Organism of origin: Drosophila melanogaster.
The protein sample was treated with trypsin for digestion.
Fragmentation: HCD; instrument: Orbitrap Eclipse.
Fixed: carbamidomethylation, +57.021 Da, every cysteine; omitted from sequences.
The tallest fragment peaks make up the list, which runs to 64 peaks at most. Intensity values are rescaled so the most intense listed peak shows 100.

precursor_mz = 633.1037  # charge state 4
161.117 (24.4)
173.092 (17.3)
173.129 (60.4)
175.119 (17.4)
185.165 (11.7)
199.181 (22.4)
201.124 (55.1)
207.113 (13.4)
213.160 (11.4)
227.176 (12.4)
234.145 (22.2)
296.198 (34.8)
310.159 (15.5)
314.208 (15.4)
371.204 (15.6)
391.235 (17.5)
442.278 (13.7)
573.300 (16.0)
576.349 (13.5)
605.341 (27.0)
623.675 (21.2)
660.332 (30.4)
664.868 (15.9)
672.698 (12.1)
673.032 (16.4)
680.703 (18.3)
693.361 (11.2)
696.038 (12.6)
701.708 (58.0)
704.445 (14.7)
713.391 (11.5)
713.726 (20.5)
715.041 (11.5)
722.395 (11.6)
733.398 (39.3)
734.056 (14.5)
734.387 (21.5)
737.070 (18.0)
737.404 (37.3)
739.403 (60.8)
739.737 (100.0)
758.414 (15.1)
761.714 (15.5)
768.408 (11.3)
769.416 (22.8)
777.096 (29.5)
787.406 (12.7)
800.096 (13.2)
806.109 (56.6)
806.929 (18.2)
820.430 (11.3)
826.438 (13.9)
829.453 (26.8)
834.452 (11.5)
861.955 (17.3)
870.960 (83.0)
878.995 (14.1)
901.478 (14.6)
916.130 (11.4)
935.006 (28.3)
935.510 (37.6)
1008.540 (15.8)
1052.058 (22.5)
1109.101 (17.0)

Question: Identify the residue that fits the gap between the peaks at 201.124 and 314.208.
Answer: The step is 113.084; leucine or isoleucine (L/I) has residue mass 113.084 and matches it.

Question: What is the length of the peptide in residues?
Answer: 24 residues in total.

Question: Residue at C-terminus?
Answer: The residue is lysine (K).

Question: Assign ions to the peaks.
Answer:
ion	m/z
y2	234.145
y3	371.204
y5	573.300
y6	660.332
y9	901.478
y13(2+)	664.868
y14(2+)	733.398
y15(2+)	806.929
y17(2+)	870.960
y18(2+)	935.006
y18(3+)	623.675
y19(2+)	1008.540
y19(3+)	672.698
y20(2+)	1052.058
y20(3+)	701.708
y21(3+)	739.403
y22(3+)	777.096
y23(3+)	806.109
b2	201.124
b3	314.208
b17(2+)	878.995
y8-18	826.438
y17-18(2+)	861.955
b3-18	296.198
a2	173.129
int(IL-28)	199.181
int(IL)	227.176
y19(3+) isotope	673.032
y21(3+) isotope	739.737
y18(2+) isotope	935.510

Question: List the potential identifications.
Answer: LSILSFKGAFHGRTLGALSTTHSK
How sure: 0.99

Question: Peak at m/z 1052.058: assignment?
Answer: At m/z 1052.058: y20(2+), corresponding to the last 20 residues (SFKGAFHGRTLGALSTTHSK), charge 2+.

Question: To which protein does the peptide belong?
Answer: (S)-3-amino-2-methylpropionate transaminase (Gabat, Q8MYV0), residues 196 to 219; it is shared, with other genes numbering 1.

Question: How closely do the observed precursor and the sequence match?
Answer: That is an error of -0.3 ppm, since the calculated m/z is 633.1039.